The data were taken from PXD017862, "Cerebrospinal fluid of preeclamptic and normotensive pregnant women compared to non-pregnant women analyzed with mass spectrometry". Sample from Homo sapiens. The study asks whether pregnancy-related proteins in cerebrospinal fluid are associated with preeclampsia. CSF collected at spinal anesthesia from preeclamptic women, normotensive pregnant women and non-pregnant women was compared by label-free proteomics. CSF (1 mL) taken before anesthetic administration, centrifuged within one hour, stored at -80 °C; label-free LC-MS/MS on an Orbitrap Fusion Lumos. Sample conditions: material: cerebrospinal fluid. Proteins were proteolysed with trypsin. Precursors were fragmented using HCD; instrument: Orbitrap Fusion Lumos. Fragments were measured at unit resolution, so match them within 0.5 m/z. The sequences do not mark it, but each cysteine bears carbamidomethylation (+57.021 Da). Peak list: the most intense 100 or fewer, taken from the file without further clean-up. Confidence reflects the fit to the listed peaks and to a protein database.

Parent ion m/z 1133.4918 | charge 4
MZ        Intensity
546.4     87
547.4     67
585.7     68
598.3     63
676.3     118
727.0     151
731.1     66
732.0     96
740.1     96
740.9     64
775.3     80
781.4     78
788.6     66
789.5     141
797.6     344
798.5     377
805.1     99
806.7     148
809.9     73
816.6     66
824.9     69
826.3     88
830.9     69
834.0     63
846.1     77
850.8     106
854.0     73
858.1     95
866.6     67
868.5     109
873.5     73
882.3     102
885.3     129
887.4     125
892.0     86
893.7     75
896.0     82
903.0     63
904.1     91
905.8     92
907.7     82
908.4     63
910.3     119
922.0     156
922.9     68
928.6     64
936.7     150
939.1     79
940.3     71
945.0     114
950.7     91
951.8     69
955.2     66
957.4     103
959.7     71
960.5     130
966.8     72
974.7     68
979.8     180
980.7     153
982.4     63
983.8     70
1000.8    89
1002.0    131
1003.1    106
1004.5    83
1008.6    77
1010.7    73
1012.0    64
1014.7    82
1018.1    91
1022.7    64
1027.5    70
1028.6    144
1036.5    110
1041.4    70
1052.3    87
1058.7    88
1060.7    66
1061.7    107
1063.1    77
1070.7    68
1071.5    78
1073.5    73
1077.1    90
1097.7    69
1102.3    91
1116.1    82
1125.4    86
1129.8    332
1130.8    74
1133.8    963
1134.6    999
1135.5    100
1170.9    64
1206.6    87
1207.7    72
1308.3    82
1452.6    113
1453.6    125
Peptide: HSQGLRDQGNQEQDPNISN[+0.9840]GEEEEEKEPGEVGTHNDNQER (40%) or HSQGLRDQGNQ[+0.9840]EQDPNISNGEEEEEKEPGEVGTHNDNQER (10%) or HSQGLRDQ[+0.9840]GNQEQDPNISNGEEEEEKEPGEVGTHNDNQER (5%) or HSQ[+0.9840]GLRDQGNQEQDPNISNGEEEEEKEPGEVGTHNDNQER (5%)
The peaks do not settle the modification site.
Measured neutral mass: 4529.938 Da
Peak identities for the leading candidate: 797.6 -> b14(2+), 1452.6 -> y13, 546.4 -> y4, 1206.6 -> y21(2+), 775.3 -> y6, 846.1 -> b15(2+), 959.7 -> b17(2+), 1060.7 -> b19(2+), 903.0 -> b16(2+)